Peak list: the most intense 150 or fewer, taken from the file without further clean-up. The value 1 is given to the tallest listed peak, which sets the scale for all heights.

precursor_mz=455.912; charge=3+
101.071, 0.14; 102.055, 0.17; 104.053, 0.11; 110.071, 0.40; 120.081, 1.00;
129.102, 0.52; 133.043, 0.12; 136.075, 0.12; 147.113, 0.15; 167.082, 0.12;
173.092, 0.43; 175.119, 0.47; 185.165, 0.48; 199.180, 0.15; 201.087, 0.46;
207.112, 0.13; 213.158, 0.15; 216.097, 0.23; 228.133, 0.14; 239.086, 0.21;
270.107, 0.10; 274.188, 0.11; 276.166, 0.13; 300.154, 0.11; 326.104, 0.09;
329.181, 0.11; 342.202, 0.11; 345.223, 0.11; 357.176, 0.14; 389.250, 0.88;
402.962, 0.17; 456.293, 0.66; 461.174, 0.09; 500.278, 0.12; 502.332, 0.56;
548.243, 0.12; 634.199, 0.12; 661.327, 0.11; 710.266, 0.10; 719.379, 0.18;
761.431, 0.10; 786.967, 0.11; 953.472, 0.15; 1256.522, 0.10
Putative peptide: AEVISFGC[+57.0215]IITR
ID confidence: confident, 99%
Not ruled out: none found
Elemental formula: C60H100N16O18S | Calculated mass: 1364.7122 Da | Backbone bonds with an ion: 9 of 11 | Stretches of unproven order: A1-E2, G7-C8
Peaks accounted for: 175.119 y1; 276.166 y2; 389.250 y3; 502.332 y4; 719.379 y6; 953.472 y8; 201.087 b2; 300.154 b3; 500.278 b5; 173.092 a2; 185.165 int. VI-CO; 213.158 int. VI; 342.202 int. EVI; 102.055 immonium E; 120.081 immonium F; 133.043 immonium C(cam)

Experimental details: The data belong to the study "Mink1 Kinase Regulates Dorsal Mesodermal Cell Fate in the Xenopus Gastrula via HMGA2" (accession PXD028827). The sample was sourced from Xenopus tropicalis. Sample conditions: material: whole embryo lysate, soluble fraction; genotype: mink1 crispant; treatment: Cas9 with mink1 sgRNA injection; time: stage 12. The instrument was LTQ Orbitrap Elite.